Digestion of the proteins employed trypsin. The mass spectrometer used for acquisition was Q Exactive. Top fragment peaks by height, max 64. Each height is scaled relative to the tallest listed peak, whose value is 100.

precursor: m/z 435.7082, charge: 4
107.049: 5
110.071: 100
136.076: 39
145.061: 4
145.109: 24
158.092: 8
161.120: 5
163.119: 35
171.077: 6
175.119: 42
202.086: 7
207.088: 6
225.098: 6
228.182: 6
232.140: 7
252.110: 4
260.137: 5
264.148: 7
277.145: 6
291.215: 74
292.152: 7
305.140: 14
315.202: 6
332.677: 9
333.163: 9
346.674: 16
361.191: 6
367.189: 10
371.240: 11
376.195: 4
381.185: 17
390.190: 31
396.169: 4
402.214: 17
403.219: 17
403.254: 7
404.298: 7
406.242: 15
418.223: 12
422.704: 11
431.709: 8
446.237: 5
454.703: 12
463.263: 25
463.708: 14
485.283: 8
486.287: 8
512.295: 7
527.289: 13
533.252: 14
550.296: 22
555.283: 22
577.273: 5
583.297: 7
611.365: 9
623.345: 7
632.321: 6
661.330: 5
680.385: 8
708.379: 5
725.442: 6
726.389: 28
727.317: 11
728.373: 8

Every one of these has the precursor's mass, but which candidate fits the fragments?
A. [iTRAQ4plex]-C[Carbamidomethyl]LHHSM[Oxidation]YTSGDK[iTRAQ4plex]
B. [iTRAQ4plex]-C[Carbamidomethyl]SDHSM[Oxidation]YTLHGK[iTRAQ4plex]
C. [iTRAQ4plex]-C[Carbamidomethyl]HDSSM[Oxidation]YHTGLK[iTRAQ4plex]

Answer: A

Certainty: 0.99
Peaks accounted for: 110.07 immonium H; 136.08 immonium Y; 145.06 int. SG; 145.11 tag ion; 207.09 int. HS-H2O; 225.10 int. HS; 277.15 a1; 291.22 y1; 305.14 b1; 346.67 b4++; 381.19 b5-H2O++; 390.19 b5++; 406.24 y2; 418.22 b2; 446.24 y3-NH3; 454.70 b6-H2O++; 463.26 y3; 463.71 b6++; 527.29 a3; 550.30 y4; 555.28 b3